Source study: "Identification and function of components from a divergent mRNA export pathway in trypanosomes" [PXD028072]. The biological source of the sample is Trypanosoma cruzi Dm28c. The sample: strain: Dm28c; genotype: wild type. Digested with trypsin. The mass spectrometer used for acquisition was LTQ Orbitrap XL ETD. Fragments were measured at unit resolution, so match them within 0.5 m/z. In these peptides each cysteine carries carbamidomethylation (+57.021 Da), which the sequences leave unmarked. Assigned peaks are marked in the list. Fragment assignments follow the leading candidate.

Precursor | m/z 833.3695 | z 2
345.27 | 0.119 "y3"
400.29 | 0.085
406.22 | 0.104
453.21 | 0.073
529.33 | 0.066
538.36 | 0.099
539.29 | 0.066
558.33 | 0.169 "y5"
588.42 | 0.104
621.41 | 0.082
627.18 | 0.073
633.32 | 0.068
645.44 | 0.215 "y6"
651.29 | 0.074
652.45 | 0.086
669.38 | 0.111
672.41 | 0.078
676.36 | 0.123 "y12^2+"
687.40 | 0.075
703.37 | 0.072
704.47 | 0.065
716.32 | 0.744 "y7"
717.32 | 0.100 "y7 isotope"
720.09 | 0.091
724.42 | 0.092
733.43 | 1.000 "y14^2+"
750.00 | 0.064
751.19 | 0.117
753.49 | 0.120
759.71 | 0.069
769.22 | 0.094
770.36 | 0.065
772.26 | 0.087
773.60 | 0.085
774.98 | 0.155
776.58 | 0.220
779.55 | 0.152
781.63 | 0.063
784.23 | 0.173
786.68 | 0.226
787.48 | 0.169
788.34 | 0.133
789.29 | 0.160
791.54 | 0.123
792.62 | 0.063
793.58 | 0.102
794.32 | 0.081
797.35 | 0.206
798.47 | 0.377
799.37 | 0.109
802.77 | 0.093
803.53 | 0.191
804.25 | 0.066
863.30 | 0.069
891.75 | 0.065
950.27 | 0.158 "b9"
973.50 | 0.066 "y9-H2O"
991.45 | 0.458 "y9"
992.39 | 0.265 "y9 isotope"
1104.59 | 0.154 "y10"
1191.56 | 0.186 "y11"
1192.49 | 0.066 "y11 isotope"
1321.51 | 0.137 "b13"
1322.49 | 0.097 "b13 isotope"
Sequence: AEGGCSLCDASGRPTK
ID confidence: high, 99%
Alternative assignments: n/a
Precursor mass error: -0.1 ppm; Matched intensity: 44%; Observed mass: 1664.724 Da